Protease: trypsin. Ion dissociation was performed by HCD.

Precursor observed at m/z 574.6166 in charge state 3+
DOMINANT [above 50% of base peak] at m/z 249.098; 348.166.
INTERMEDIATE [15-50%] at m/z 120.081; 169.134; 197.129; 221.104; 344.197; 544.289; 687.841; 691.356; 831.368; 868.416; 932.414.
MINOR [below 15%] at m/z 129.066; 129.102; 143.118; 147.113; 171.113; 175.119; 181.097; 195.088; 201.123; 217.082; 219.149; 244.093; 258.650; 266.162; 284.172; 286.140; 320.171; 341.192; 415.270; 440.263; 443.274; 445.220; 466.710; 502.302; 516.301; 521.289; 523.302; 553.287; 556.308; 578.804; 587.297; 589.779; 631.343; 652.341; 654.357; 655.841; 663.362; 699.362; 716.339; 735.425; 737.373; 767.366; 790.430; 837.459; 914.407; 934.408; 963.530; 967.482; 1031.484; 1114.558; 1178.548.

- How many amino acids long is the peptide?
  The peptide is 15 residues long.

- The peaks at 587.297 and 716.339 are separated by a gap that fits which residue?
  With a residue mass of 129.043, glutamate (E) matches the gap of 129.042.

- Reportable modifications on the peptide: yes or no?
  Yes, the following: cyclisation to pyroglutamate on the N-terminus and oxidation on M11.

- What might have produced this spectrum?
  [-17.0265]-QHVPVFVTDEM[+15.9949]VGHK
Reliability: 99%

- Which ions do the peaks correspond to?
  imm F	120.081
y_1-H2O	129.102
y_1	147.113
VP-CO internal	169.134
GH internal	195.088
VP internal	197.129
VT internal	201.123
TD internal	217.082
a_2	221.104
b_2	249.098
y_2-H2O	266.162
y_2	284.172
a_3	320.171
y_3	341.192
PVF internal	344.197
b_3	348.166
y_4	440.263
b_4	445.220
y_8++	466.710
y_5-CH4SO	523.302
b_5	544.289
y_5	587.297
y_10++	589.779
y_6-CH4SO	652.341
y_12-CH4SO++	655.841
a_6	663.362
y_12++	687.841
b_6	691.356
y_6	716.339
y_13++	737.373
y_7-CH4SO	767.366
b_7	790.430
y_7	831.368
y_8-CH4SO	868.416
y_8-H2O	914.407
y_8	932.414
y_9-CH4SO	967.482
y_9	1031.484
y_10-CH4SO	1114.558
y_10	1178.548

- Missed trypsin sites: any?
  Count: 0.

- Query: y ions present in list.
  y1, y2, y3, y4, y5, y6, y7, y8, y9, y10, y12 and y13.

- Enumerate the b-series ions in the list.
  b2, b3, b4, b5, b6 and b7.